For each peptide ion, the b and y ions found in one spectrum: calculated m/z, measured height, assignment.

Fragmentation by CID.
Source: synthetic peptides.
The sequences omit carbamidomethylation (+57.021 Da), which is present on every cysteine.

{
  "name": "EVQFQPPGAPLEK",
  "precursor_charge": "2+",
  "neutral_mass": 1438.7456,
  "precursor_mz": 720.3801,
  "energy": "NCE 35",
  "mass": [276.155, 357.177, 404.732, 486.292, 504.245, 606.325, 614.351, 632.304, 711.404, 808.456, 936.515, 954.468, 1083.583],
  "h": [1, 4, 4, 17, 5, 6, 10, 37, 6, 100, 5, 5, 4],
  "ion": ["y2", "b3", "y8^2+", "y4", "b4", "y11^2+", "y6", "b5", "y7", "y8", "y9", "b9", "y10"]
}

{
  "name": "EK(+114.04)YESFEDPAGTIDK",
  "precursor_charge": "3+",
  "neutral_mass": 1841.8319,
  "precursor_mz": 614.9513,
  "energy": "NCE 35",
  "mass": [262.140, 351.195, 372.188, 375.224, 376.167, 408.709, 449.701, 473.230, 476.271, 514.222, 533.293, 535.251, 546.764, 571.735, 590.280, 604.330, 654.801, 655.780, 664.294, 684.291, 701.383, 734.815, 736.333, 751.326, 791.357, 816.410, 848.870, 857.402, 898.394, 945.452, 1027.437, 1092.521, 1142.464],
  "h": [7, 100, 4, 14, 4, 51, 9, 23, 8, 23, 24, 6, 11, 69, 17, 22, 2, 15, 5, 7, 91, 13, 25, 6, 2, 71, 6, 2, 14, 25, 10, 2, 13],
  "ion": ["y2", "y7^2+", "b2", "y3", "b5^2+", "y8^2+", "b6^2+", "y9^2+", "y4", "b7^2+", "y5", "b3", "y10^2+", "b8^2+", "y11^2+", "y6", "y12^2+", "b10^2+", "b4", "b11^2+", "y7", "b12^2+", "y13^2+", "b5", "b13^2+", "y8", "b14^2+", "y14^2+", "b6", "y9", "b7", "y10", "b8"]
}

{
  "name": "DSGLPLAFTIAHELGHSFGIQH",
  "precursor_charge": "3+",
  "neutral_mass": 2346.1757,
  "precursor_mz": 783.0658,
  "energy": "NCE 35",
  "mass": [260.088, 373.172, 847.426, 882.422, 939.487, 988.013, 1073.066, 1096.560],
  "h": [4, 8, 10, 6, 4, 100, 8, 6],
  "ion": ["b3", "b4", "y15^2+", "y8", "y17^2+", "y18^2+", "y20^2+", "b21^2+"]
}